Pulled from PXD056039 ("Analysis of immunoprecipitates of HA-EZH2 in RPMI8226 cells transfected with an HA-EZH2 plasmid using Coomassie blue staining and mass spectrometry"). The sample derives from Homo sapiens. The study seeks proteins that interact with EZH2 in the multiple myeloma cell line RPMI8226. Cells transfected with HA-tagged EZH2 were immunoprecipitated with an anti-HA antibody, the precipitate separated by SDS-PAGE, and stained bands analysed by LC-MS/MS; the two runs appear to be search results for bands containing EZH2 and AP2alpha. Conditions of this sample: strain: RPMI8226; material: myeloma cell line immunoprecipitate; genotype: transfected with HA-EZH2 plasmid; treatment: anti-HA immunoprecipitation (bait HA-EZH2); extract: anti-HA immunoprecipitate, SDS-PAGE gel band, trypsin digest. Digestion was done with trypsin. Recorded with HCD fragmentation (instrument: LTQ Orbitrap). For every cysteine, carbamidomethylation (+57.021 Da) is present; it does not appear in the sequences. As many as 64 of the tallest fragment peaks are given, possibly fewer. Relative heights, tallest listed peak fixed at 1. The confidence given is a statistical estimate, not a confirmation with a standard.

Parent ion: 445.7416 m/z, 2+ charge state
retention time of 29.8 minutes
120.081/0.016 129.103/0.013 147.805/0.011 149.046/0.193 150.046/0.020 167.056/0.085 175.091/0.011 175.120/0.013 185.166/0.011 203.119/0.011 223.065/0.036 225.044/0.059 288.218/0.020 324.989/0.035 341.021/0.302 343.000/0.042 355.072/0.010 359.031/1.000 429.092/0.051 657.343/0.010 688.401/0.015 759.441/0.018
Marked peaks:
175.091	a2
175.120	y1
688.401	y6
759.441	y7
Putative peptide: MAELGLTR (good)
Modified residues: none | Molecular formula: C37H67N11O12S | Calculated mass: 889.4691 Da | Precursor error: -0.6 ppm | Bond coverage: 3 of 7 | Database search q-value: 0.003 | Residues the ladder does not order: E3-T7